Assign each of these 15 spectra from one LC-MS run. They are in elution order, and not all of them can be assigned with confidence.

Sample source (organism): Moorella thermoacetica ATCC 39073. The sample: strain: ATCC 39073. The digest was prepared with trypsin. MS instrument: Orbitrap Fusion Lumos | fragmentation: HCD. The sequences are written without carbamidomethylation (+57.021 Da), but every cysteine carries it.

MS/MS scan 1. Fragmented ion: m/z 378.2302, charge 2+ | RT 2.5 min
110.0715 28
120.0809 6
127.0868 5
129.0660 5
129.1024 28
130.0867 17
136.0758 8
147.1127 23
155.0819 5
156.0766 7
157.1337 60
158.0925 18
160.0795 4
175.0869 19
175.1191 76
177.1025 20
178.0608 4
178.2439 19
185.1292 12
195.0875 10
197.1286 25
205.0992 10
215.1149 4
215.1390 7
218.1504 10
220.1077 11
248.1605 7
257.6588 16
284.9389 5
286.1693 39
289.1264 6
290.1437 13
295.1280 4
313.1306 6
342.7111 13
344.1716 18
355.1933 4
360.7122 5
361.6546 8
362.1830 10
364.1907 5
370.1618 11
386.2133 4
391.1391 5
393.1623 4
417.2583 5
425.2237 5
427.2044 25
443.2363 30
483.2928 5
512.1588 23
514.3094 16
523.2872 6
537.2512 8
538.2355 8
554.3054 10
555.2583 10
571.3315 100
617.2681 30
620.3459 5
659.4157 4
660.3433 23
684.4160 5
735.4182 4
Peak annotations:
y1 +K: 147.11
y3 +NR: 417.26
y4 +P: 514.31
y4(2+): 257.66
y5 +G: 571.33
y5(2+): 286.17
y6 +L: 684.42
y6(2+): 342.71
b2 +AL: 185.13
y1-H2O: 129.10
y1-NH3: 130.09
y5-NH3: 554.31
a2: 157.13
int GPNR: 425.22
Candidate sequences:
#1 ALGPNRK | highly likely

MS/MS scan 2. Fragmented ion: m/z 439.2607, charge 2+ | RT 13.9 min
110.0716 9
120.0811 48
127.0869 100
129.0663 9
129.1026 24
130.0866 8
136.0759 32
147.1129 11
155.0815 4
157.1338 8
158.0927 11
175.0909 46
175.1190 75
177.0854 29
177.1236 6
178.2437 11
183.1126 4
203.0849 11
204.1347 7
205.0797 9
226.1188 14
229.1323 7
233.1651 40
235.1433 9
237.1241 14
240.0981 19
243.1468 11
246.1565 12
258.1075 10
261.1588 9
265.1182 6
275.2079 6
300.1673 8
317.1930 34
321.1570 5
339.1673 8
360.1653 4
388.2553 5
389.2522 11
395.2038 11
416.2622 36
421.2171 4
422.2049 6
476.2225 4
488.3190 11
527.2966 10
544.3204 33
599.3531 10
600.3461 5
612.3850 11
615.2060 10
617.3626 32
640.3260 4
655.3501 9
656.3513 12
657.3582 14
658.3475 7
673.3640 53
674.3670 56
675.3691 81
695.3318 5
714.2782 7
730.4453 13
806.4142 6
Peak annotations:
y1 +K: 147.11
y2 +K: 275.21
y3 +N: 389.25
y4 +V: 488.32
y5 +E: 617.36
y6 +L: 730.45
b2 +FL: 261.16
y1-H2O: 129.10
y1-NH3: 130.09
y5-H2O: 599.35
b2-H2O: 243.15
a2: 233.17
immonium F: 120.08
Candidate sequences:
#1 FLEVNKK | almost certain
Looks chimeric with: AMEQVAAR (2+), giving y1 175.12, b2 203.08, y2 246.16, y3 317.19, y4 416.26, y5 544.32, y6 673.36

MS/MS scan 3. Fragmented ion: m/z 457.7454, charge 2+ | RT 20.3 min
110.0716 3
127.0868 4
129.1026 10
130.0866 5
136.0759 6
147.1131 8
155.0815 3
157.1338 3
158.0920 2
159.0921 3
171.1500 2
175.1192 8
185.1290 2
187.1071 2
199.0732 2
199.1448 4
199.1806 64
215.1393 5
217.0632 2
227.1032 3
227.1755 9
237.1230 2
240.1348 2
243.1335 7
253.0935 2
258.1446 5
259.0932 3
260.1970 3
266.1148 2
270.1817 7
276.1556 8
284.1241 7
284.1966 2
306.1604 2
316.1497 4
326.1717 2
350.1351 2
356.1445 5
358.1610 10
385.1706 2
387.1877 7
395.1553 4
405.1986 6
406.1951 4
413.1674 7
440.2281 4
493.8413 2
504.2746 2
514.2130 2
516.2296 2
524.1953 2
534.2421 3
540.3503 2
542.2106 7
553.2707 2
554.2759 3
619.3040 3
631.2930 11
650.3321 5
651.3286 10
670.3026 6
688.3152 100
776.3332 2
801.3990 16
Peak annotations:
y1 +K: 147.11
y2 +E: 276.16
y3 +E: 405.20
y4 +E: 534.24
y5 +P: 631.29
y5(2+): 316.15
y6 +G: 688.32
y7 +I: 801.40
b2 +LI: 227.18
b3 +G: 284.20
y1-H2O: 129.10
y1-NH3: 130.09
y2-H2O: 258.14
y3-H2O: 387.19
y4-H2O: 516.23
y6-H2O: 670.30
a2: 199.18
int GP-CO: 127.09
int GP: 155.08
int PE: 227.10
int EE: 259.09
int GPE-H2O: 266.11
int GPE: 284.12
int PEE: 356.14
int GPEE: 413.17
Candidate sequences:
#1 LIGPEEEK | about even
#2 IIGPEEEK | about even

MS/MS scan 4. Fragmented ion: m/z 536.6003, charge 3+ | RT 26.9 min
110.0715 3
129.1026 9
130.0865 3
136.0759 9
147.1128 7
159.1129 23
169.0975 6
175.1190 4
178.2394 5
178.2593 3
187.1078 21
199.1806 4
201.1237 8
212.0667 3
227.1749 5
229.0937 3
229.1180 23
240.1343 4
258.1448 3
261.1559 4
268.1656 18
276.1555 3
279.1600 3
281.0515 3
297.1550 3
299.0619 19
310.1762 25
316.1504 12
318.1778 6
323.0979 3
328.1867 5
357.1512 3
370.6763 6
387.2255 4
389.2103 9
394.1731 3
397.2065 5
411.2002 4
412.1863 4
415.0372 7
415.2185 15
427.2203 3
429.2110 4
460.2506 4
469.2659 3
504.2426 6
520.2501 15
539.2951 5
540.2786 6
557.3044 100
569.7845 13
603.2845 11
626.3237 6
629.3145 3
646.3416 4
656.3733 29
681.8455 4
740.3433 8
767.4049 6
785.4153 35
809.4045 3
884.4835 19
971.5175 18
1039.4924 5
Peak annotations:
y1 +R: 175.12
y5: 603.28
y6 +H: 740.34
y6(2+): 370.68
y7(2+) +L: 427.22
y9 +GE: 1039.49
y9(2+): 520.25
y10(2+) +V: 569.78
b2 +NN: 229.09
b3 +Q: 357.15
b6 +LVG: 626.32
y12-NH3(2+): 681.85
b2-NH3: 212.07
immonium H: 110.07
Candidate sequences:
#1 NNQLVGELHGEQNR | highly likely
Looks chimeric with: VSVEVPAAGNK (2+), giving y1 147.11, b2 187.11, y2 261.16, y3 318.18, b4 415.22, y5 460.25, y6 557.30, y7 656.37, y8 785.42, y9 884.48, y10 971.52

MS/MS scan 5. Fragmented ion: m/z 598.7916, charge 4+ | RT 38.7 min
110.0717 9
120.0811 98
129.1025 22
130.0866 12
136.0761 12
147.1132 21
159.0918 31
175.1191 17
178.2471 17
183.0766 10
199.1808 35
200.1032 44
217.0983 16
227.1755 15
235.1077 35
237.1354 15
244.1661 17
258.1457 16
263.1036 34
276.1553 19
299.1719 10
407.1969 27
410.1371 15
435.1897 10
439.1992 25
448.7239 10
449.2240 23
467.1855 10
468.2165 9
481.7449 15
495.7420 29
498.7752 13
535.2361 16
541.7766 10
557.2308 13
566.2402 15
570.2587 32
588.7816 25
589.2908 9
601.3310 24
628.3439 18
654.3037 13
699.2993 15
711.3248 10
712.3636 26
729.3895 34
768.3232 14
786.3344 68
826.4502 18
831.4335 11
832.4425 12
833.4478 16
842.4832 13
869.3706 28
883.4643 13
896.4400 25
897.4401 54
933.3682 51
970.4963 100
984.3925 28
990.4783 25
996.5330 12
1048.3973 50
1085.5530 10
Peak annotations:
y1 +K: 147.11
y2 +P: 244.17
y5 +DNK: 601.33
y6 +Q: 729.39
y9 +NEL: 1085.55
b2 +VH: 237.14
b8(2+): 439.20
b9 +L: 990.48
b9(2+): 495.74
b10(2+) +W: 588.78
b11(2+) +M: 654.30
b12(2+) +N: 711.32
y1-H2O: 129.10
y1-NH3: 130.09
y6-NH3: 712.36
immonium H: 110.07
immonium W: 159.09
Candidate sequences:
#1 VHSTHSNNLWMNELQDNKPK | almost certain
Looks chimeric with: FDM[Oxidation]SEYMEK (2+), giving b2 263.10, y2 276.16, y3 407.20, b3 410.14, y4 570.26, y5 699.30, y6 786.33, y7 933.37, y8 1048.40

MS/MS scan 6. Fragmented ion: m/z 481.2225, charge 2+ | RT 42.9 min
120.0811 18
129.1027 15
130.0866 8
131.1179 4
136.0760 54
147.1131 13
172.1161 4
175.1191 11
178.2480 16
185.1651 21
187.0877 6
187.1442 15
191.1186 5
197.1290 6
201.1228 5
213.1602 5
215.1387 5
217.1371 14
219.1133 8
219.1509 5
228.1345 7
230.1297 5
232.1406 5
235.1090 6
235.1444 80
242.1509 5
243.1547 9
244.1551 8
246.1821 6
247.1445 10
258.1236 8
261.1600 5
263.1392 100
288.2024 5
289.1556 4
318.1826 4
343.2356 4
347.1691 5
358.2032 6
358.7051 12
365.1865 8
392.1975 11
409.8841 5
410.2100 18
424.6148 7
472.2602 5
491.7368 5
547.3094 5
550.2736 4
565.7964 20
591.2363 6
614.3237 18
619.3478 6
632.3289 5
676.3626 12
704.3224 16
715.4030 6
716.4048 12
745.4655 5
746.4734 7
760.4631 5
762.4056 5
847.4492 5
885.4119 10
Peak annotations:
y1 +R: 175.12
y2 +G: 232.14
y3 +D: 347.17
y5 +ED: 591.24
y6 +L: 704.32
b2 +AW: 258.12
a2: 230.13
Candidate sequences:
#1 AWLEDDGR | highly likely

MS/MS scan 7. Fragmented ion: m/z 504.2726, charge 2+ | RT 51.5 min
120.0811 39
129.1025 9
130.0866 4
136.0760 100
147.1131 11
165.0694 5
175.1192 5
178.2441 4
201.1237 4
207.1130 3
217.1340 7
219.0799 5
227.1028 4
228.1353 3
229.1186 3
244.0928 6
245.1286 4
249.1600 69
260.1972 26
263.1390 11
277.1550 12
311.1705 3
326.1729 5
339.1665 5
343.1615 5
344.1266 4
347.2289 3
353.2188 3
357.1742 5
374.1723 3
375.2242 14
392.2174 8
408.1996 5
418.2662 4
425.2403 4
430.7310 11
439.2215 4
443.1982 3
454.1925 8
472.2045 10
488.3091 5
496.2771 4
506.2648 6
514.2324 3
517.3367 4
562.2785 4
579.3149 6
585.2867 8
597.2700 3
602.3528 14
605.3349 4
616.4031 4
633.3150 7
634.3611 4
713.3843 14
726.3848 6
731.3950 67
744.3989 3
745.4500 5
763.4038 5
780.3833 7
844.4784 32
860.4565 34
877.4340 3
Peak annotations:
y1 +K: 147.11
y2 +L: 260.20
y3 +D: 375.22
y4 +I: 488.31
y5 +N: 602.35
y6 +E: 731.40
y7 +L: 844.48
b2 +YL: 277.16
y1-H2O: 129.10
y1-NH3: 130.09
y6-H2O: 713.38
a2: 249.16
int ID-CO: 201.12
int NI: 228.14
int ID: 229.12
int EN: 244.09
int LEN-H2O: 339.17
int NID: 343.16
int LEN: 357.17
int ENID: 472.20
immonium Y: 136.08
Candidate sequences:
#1 YLENIDLK | almost certain
Looks chimeric with: MPFAGICGR (2+), giving y1 175.12, y5 562.28, y6 633.32, y7 780.38, y8 877.43

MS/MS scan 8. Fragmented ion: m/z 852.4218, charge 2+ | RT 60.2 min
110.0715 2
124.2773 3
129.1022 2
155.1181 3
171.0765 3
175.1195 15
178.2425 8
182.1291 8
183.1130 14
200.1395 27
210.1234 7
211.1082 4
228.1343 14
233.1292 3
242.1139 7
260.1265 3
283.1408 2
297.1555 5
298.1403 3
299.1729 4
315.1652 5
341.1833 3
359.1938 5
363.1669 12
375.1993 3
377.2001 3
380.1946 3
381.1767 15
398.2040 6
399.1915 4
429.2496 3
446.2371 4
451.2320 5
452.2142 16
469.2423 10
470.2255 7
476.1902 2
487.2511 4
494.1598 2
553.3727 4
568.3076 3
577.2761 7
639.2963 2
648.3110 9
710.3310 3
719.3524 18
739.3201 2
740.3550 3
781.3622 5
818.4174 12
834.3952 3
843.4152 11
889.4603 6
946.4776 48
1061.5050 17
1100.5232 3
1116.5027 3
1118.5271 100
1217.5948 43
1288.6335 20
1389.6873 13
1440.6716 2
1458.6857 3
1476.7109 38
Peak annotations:
y1 +R: 175.12
y3 +AE: 375.20
y4 +A: 446.24
y5 +M: 577.28
y6 +A: 648.31
y7 +A: 719.35
y8 +V: 818.42
y9 +A: 889.46
y10 +G: 946.48
y11 +D: 1061.51
y12 +G: 1118.53
y13 +V: 1217.59
y14 +A: 1288.63
y15 +T: 1389.69
y16 +S: 1476.71
b2 +QV: 228.13
b3 +S: 315.17
b5 +TA: 487.25
y12-H2O: 1100.52
b2-H2O: 210.12
b2-NH3: 211.11
b3-H2O: 297.16
b3-NH3: 298.14
b4-H2O: 398.20
b4-NH3: 399.19
b5-H2O: 469.24
b5-NH3: 470.23
b6-H2O: 568.31
b8-H2O: 740.36
a2: 200.14
precursor-H2O(2+): 843.42
int STA-H2O: 242.11
int STA: 260.13
int GAVA: 299.17
int VSTA: 359.19
Candidate sequences:
#1 QVSTAVGDGAVAAMAAER | almost certain

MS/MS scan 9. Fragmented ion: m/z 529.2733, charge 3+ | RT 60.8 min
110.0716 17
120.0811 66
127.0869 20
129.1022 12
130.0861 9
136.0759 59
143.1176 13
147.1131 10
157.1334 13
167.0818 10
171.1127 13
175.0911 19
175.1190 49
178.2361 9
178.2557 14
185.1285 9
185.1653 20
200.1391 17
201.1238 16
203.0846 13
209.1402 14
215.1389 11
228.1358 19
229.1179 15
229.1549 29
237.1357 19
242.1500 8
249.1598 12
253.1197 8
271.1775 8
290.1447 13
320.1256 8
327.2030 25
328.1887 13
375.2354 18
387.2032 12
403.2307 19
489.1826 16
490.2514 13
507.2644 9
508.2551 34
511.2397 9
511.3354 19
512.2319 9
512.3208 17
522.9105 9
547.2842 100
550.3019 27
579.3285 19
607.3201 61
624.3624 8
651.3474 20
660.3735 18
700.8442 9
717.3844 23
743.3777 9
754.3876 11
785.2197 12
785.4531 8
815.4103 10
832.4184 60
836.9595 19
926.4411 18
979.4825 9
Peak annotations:
y1 +R: 175.12
y3 +VT: 375.24
y5 +GD: 547.28
y6 +I: 660.37
y7 +G: 717.38
y8 +D: 832.42
y9 +F: 979.48
y9(2+): 490.25
b2 +HV: 237.14
b5 +VDG: 508.26
b6 +V: 607.32
b7 +F: 754.39
b9 +DG: 926.44
a2: 209.14
a6: 579.33
int GI-CO: 143.12
int GI: 171.11
int VT: 201.12
int GIG: 228.14
int FDG: 320.13
immonium H: 110.07
immonium F: 120.08
Candidate sequences:
#1 HVVDGVFDGIGDVTR | almost certain

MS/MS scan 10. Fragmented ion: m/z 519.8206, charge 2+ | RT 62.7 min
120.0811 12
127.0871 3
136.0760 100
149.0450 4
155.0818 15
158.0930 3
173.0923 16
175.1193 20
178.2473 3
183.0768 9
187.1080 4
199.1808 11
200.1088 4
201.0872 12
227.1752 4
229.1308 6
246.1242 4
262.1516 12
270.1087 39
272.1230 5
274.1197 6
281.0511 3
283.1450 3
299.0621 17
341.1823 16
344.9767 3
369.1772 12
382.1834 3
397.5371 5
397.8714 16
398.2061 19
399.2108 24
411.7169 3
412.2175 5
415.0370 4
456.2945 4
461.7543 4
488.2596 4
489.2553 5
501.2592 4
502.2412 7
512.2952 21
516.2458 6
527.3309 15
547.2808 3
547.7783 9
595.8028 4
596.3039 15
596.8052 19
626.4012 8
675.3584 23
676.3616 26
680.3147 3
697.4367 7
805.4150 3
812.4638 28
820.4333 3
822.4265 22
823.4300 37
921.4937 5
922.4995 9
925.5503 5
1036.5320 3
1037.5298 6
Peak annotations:
y1 +R: 175.12
y4 +ALP: 456.29
y5 +A: 527.33
y6 +V: 626.40
y7 +A: 697.44
y8 +D: 812.46
y9 +L: 925.55
b2 +IL: 227.18
y1-NH3: 158.09
a2: 199.18
Candidate sequences:
#1 ILDAVAALPR | highly likely

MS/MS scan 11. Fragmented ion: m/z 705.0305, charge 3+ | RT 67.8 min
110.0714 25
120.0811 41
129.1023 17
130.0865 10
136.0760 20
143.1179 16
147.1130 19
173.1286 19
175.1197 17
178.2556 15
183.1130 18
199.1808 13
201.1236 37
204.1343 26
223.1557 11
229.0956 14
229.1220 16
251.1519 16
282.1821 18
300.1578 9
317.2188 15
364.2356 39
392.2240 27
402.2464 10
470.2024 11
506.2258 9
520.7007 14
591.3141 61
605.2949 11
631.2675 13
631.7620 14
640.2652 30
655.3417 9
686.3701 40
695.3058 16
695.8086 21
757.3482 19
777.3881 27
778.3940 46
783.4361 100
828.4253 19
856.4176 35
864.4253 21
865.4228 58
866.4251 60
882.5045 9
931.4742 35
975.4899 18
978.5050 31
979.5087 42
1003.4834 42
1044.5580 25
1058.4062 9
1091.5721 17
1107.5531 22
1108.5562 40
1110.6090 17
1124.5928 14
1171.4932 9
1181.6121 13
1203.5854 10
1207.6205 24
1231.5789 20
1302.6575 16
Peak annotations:
y1 +K: 147.11
y8: 783.44
y8(2+): 392.22
y9 +V: 882.50
y11 +PM: 1110.61
b6: 757.35
b7 +V: 856.42
b8 +F: 1003.48
b10 +PM: 1231.58
y1-H2O: 129.10
y1-NH3: 130.09
a2: 201.12
a7: 828.43
a8: 975.49
a10: 1203.59
immonium F: 120.08
Candidate sequences:
#1 IDREENVFPMVPPGGTLNK | highly likely

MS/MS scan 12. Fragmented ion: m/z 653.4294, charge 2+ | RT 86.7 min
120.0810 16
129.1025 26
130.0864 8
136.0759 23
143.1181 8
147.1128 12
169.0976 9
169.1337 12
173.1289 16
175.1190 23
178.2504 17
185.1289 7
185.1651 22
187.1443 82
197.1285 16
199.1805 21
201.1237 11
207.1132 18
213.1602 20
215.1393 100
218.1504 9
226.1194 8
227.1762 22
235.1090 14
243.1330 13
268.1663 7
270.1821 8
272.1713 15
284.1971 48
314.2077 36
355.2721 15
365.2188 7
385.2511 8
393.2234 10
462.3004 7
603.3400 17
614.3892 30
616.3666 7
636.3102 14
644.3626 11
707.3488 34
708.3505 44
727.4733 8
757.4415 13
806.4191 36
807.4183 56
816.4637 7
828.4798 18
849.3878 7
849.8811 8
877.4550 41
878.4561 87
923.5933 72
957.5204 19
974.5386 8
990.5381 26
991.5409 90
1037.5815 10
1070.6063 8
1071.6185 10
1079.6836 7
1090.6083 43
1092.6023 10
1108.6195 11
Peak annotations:
y1 +K: 147.11
y6: 614.39
y7 +I: 727.47
y9 +PV: 923.59
y9(2+): 462.30
y11 +GV: 1079.68
b2 +LL: 227.18
b3 +G: 284.20
y1-H2O: 129.10
y1-NH3: 130.09
a2: 199.18
Candidate sequences:
#1 LLGVPVIPTVAVK | almost certain

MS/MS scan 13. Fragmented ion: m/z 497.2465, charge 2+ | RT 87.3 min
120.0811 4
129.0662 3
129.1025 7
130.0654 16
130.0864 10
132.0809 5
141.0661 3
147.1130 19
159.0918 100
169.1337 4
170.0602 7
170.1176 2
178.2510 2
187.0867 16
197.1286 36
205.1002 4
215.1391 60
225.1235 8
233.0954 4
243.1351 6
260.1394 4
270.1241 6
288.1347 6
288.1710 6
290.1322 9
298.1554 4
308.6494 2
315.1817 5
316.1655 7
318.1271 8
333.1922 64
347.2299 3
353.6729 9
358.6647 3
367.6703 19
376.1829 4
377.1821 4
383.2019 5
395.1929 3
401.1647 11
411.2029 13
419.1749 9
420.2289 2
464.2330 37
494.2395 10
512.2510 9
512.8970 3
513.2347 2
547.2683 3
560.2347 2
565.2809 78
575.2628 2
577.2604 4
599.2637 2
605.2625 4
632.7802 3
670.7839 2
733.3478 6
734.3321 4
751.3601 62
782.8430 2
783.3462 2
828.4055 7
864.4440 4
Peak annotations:
y1 +K: 147.11
y2 +W: 333.19
y3 +M: 464.23
y4 +T: 565.28
y5 +W: 751.36
y5(2+): 376.18
y6 +L: 864.44
b2 +EL: 243.14
y1-H2O: 129.10
y1-NH3: 130.09
y2-H2O: 315.18
y2-NH3: 316.17
y4-H2O: 547.27
y5-H2O: 733.35
y5-NH3: 734.33
y5-NH3(2+): 367.67
b2-H2O: 225.12
b3-H2O: 411.20
b4-H2O: 512.25
a2: 215.14
int TM-CO: 205.10
int TM: 233.10
int WT-CO: 260.14
int WT-H2O: 270.12
int WT: 288.13
int MW-CO: 290.13
int MW: 318.13
int WTM-H2O: 401.16
int WTM: 419.17
immonium W: 159.09
Candidate sequences:
#1 ELWTMWK | almost certain

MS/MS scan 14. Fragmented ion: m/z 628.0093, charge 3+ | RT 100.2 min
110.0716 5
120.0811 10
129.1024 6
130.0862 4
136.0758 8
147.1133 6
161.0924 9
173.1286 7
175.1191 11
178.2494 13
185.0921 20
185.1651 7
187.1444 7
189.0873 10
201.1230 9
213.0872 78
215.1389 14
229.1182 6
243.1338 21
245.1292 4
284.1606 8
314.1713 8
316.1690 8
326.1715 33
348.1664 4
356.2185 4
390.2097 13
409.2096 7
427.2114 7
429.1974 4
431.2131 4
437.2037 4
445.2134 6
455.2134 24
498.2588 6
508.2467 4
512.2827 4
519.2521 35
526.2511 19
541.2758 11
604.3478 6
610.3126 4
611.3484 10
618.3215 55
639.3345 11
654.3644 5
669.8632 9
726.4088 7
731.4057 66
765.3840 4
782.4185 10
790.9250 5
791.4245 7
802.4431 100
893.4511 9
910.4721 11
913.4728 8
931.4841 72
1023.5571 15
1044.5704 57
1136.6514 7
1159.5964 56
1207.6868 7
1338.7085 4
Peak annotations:
y1 +K: 147.11
y4 +HQE: 541.28
y5 +L: 654.36
y6 +Q: 782.42
y7 +Q: 910.47
y8 +L: 1023.56
y8(2+): 512.28
y9 +L: 1136.65
y10 +A: 1207.69
y10(2+): 604.35
y11 +M: 1338.71
y11(2+): 669.86
y12(2+) +I: 726.41
y13(2+) +E: 790.93
b2 +TS: 189.09
b4 +IE: 431.21
y1-H2O: 129.10
y1-NH3: 130.09
y6-NH3: 765.38
y7-NH3: 893.45
b3-H2O: 284.16
b13-NH3(2+): 731.41
a2: 161.09
int IMA: 316.17
int IEI: 356.22
int EIMA: 445.21
immonium H: 110.07
y13(2+) 13C: 791.42
Candidate sequences:
#1 TSIEIMALLQQLHQEK | almost certain

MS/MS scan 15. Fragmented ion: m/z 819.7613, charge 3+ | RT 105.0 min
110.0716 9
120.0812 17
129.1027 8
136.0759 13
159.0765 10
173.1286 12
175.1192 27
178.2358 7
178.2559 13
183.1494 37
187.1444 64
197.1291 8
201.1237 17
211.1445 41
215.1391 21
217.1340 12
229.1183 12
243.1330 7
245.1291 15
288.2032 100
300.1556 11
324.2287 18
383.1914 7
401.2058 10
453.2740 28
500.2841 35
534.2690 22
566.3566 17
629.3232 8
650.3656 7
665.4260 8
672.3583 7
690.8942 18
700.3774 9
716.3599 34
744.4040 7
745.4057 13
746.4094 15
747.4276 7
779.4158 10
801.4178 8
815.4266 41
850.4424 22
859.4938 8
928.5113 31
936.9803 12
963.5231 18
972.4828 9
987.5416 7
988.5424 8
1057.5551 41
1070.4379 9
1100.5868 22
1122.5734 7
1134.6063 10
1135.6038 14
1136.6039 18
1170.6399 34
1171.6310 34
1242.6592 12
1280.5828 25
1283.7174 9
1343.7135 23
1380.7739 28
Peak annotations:
y1 +R: 175.12
y5: 650.37
y6 +E: 779.42
y7 +A: 850.44
y8 +L: 963.52
y9 +H: 1100.59
y10 +A: 1171.63
y11 +A: 1242.66
y12 +T: 1343.71
y12(2+): 672.36
y17(2+): 936.98
y18(2+) +A: 972.48
b2 +TI: 215.14
b4 +AD: 401.21
b2-H2O: 197.13
b4-H2O: 383.19
a2: 187.14
int IAD: 300.16
immonium H: 110.07
immonium Y: 136.08
Candidate sequences:
#1 TIADLAGEETITAAHLAEAIQYR | almost certain